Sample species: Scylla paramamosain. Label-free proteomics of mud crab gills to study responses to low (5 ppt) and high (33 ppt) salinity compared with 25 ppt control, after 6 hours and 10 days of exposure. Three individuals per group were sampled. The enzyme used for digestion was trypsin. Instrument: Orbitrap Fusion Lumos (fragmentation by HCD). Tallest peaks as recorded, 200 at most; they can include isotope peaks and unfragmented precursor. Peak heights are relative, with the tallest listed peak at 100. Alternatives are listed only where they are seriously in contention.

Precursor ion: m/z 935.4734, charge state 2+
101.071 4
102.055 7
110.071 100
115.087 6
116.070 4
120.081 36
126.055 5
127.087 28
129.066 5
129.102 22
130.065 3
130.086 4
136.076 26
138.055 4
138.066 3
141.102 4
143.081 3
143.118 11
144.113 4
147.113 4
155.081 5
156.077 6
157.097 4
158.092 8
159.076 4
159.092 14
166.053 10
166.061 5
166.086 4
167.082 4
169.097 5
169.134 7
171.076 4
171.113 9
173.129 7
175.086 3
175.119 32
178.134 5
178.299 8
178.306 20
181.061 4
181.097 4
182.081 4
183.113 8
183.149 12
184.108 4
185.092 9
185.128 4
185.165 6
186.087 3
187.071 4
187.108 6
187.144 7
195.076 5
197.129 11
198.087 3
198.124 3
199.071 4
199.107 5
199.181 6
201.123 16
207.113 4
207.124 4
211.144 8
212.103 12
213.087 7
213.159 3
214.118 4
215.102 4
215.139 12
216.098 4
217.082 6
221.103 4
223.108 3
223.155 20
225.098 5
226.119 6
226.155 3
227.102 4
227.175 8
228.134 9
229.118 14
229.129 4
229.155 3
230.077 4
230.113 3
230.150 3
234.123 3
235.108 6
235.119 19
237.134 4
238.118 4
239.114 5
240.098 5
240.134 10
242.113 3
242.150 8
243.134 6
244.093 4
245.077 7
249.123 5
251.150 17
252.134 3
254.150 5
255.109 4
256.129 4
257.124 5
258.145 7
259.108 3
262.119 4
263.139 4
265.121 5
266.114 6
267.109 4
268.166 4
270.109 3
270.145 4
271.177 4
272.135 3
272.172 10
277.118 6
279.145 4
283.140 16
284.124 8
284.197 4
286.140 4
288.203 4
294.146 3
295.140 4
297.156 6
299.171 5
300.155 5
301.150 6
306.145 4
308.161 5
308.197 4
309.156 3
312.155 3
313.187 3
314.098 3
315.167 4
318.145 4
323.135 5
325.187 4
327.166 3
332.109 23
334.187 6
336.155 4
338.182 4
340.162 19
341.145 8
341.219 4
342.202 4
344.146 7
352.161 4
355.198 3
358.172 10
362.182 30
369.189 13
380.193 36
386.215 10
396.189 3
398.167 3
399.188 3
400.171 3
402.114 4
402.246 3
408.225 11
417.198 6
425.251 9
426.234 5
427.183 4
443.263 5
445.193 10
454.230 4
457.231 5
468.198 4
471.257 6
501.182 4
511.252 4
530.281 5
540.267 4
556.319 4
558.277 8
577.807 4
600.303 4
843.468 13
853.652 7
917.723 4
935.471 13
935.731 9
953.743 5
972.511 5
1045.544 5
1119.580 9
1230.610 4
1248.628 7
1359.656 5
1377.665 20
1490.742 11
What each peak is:
ion	m/z
y1 +R	175.119
y3 +PN	386.215
y5 +GL	556.319
y8 +SSL	843.468
y9 +E	972.511
y10 +F	1119.580
y11 +E	1248.628
y12 +E	1377.665
y13 +I	1490.742
b2 +EL	243.134
b3 +H	380.193
y1-17	158.092
y2-17	272.135
y3-17	369.189
y11-18	1230.610
y12-18	1359.656
b3-18	362.182
a1	102.055
a2	215.139
precursor(2+)	935.471
int. SLG-18	240.134
int. SLG	258.145
int. GLP	268.166
int. LGL	284.197
int. LPN	325.187
int. ESSL	417.198
imm. H	110.071
imm. F	120.081
Matches: {"ELHIEEFESSLGLPNR": 0.99}
Modifications: none
Share of listed intensity explained: 29%
Bond coverage: 10 of 15
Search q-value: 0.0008
Measured neutral mass: 1868.932 Da
Stretches of unproven order: E1-L2, S9-L11, G12-L13, P14-N15